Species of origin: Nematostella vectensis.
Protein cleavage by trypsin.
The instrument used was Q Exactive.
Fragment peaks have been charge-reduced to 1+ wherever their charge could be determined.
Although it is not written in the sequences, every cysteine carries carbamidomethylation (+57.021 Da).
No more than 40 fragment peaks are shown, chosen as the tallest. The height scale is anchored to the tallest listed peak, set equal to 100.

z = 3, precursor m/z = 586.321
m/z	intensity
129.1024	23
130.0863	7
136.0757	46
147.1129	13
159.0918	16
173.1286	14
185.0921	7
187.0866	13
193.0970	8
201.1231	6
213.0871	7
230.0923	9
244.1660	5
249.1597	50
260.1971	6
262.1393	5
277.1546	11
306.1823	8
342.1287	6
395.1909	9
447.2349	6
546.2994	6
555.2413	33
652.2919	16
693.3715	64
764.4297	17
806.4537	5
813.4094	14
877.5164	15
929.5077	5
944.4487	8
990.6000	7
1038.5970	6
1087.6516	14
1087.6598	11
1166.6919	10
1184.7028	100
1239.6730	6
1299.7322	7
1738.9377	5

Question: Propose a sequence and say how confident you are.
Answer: {"QETVDPPLLFNKLDK": 0.99}

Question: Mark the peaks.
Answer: 129.1024 = y(1)-H2O, 130.0863 = y(1)-NH3, 147.1129 = y(1), 262.1393 = y(2), 342.1287 = b(3)-NH3, 555.2413 = b(5)-H2O, 652.2919 = b(6)-H2O, 764.4297 = y(6), 877.5164 = y(7), 990.6000 = y(8), 1087.6516 = y(9), 1166.6919 = y(10)-H2O, 1184.7028 = y(10), 1299.7322 = y(11)

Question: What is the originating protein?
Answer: Nudix hydrolase domain-containing protein (NEMVEDRAFT_v1g136849, A7SXK7), residues 58 to 72.